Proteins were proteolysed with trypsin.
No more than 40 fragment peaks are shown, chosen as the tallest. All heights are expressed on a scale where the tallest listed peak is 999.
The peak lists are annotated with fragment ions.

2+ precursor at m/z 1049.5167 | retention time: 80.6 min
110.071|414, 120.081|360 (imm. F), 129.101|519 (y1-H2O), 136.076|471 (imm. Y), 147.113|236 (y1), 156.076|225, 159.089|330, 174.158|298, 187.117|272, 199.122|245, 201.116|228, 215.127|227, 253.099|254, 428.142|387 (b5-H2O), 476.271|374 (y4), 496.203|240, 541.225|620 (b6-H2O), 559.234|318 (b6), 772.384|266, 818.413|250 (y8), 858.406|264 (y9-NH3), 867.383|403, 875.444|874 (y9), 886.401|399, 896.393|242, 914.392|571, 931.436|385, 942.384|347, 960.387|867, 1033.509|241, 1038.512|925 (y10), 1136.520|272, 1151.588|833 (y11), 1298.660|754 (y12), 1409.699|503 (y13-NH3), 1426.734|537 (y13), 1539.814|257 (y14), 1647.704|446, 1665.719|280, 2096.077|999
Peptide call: DGDGTLIQFLYGGDAVDITK
Certainty: probable
Modified residues: none
Monoisotopic mass: 2097.0266 Da
Precursor mass error: -3.7 ppm
Intensity explained: 50%
Precursor neutral mass: 2097.019 Da